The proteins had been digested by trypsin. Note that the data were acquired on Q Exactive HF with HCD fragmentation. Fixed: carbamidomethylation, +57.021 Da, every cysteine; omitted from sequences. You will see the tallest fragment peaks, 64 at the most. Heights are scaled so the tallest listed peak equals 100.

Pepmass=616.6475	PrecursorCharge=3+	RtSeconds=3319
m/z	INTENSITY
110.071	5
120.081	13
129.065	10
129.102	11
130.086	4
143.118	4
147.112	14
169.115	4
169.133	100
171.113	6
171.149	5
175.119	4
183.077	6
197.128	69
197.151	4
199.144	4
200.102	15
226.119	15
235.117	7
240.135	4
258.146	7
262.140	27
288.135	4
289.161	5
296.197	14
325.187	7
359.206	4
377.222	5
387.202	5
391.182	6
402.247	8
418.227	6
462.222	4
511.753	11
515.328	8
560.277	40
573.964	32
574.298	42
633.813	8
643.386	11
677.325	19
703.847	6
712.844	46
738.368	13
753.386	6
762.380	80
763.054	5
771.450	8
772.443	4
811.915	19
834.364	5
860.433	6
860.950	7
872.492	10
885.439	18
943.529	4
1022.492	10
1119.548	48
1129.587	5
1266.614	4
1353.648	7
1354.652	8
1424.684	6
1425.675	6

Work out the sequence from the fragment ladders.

The precursor appears at m/z 616.6475 with charge 3+; its neutral mass is 1846.921 Da.

In the y series, reading runs from the C-terminus and begins at water plus a proton (19.018):
y1 147.112: +128.094 = K
y2 262.140: +115.028 = D
y3 391.182: +129.042 = E
y4 462.222: +71.040 = A
y6 738.368: +276.146 = a gap that could be L/I + Y
y7 885.439: +147.071 = F
y8 1022.492: +137.053 = H
y9 1119.548: +97.056 = P
y10 1266.614: +147.066 = F
y11 1353.648: +87.034 = S
y12 1424.684: +71.036 = A
From the end of the y ladder to the whole peptide (MH+): 423.24 = residues not identified by this step

b-ion ladder, read starting at the N-terminus, from a single proton (1.007):
b? 129.065: +128.058 = a gap that could be Q, or A + G
b? 226.119: +97.054 = P
b? 325.187: +99.068 = V

Given the precursor mass, the b ion at 325.187 and the y ion at 1424.684 break bonds that are 99.06 apart: V

Putting the steps together: <gap 128.058>PVVASFPHF<gap 276.146>AEDK. This is not a full sequence.

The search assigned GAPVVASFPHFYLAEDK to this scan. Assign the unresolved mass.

The gap of 128.058 is GA, calculated 128.059.
The gap of 276.146 is YL, calculated 276.147.
Calculated mass 1846.925 Da; observed 1846.921 Da.

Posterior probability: 99%
Fragment annotation:
147.112 → y1
262.140 → y2
391.182 → y3
462.222 → y4
738.368 → y6
885.439 → y7
1022.492 → y8
511.753 → y8²⁺
1119.548 → y9
560.277 → y9²⁺
1266.614 → y10
633.813 → y10²⁺
1353.648 → y11
677.325 → y11²⁺
1424.684 → y12
712.844 → y12²⁺
762.380 → y13²⁺
811.915 → y14²⁺
860.433 → y15²⁺
573.964 → y15³⁺
129.065 → b2
226.119 → b3
325.187 → b4
129.102 → y1-H2O
130.086 → y1-NH3
703.847 → y12-H2O²⁺
143.118 → internal-VA-CO
169.133 → internal-PV-CO
171.113 → internal-VA
171.149 → internal-VV-CO
197.128 → internal-PV
199.144 → internal-VV
235.117 → internal-PH
240.135 → internal-VAS-H2O
258.146 → internal-VAS
296.197 → internal-PVV
110.071 → immonium H
120.081 → immonium F
574.298 → y15³⁺+i
1354.652 → y11+i
1425.675 → y12+i